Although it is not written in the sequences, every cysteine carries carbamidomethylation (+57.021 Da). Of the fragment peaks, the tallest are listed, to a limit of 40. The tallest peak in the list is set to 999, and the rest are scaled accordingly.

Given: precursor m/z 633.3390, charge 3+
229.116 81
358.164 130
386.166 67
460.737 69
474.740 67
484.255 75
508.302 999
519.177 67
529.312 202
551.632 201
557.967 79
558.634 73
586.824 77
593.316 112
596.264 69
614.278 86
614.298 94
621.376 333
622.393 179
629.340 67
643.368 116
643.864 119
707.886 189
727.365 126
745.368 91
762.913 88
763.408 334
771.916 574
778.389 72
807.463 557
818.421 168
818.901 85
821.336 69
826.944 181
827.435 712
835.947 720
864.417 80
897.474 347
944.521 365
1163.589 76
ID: NIQQELDLHWIPVHR 99%
Modifications: none; Chemical formula: C86H132N26O23; Theoretical neutral mass: 1896.9959 Da; Backbone bonds with an ion: 9 of 14; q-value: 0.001; Stretches of unproven order: N1-I2, W10-I11, P12-R15
Annotation:
int(ELD) 358.164
b(4)+ 484.255
y(4)+ 508.302
y(8)++ 529.312
y(9)++ 586.824
b(5)-NH3+ 596.264
y(10)++ 643.368
y(10)++ isotope 643.864
y(11)++ 707.886
y(12)-H2O++ 762.913
y(12)-NH3++ 763.408
y(12)++ 771.916
y(6)+ 807.463
y(13)-H2O++ 826.944
y(13)-NH3++ 827.435
y(13)++ 835.947
y(7)+ 944.521

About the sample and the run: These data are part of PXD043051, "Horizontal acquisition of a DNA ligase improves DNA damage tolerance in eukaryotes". Species sampled: Adineta vaga. Recorded for this sample: material: whole animal soluble protein extract. The proteins had been digested by trypsin. Mass spectrometer: timsTOF Pro.